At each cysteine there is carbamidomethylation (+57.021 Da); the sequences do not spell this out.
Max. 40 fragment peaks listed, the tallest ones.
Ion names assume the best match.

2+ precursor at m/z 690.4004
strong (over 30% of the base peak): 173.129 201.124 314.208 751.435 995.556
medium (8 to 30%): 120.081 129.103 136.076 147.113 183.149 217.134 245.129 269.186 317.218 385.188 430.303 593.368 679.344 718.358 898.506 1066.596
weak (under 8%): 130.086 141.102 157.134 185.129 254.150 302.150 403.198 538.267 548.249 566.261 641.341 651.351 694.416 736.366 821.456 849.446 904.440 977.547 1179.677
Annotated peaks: {"y1": 147.113, "y3": 317.218, "y4": 430.303, "y5": 593.368, "y6": 694.416, "y7": 751.435, "y8": 898.506, "y9": 995.556, "y10": 1066.596, "y11": 1179.677, "b2": 201.124, "b3": 314.208, "y1-H2O": 129.103, "y1-NH3": 130.086, "y9-H2O": 977.547, "a2": 173.129, "int IA-CO": 157.134, "int IA": 185.129, "int PF-CO": 217.134, "int PF": 245.129, "int PFG": 302.150, "int PFGT": 403.198, "int PFGTY": 566.261, "int PFGTYL": 679.344, "Imm-F": 120.081, "Imm-Y": 136.076}
Interpretation: SIIAPFGTYLGIK 0.99
Precursor error: +0.2 ppm | Explained intensity: 86% | Observed mass: 1378.786 Da | Order not fixed by the main ion series: S1-I2, G11-I12

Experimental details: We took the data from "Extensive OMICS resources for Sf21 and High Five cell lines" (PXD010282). Species listed for the study: Spodoptera frugiperda and Trichoplusia ni. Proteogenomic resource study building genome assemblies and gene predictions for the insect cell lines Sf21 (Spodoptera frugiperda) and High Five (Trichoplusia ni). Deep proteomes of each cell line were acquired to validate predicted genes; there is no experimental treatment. The sample: strain: Sf21; material: cells; extract: tryptic peptides, high pH reversed-phase prefractionated; method: MaxQuant Andromeda peak list, HCD FTMS. Enzyme: trypsin. The software merged each recognised isotope cluster into one peak at charge 1.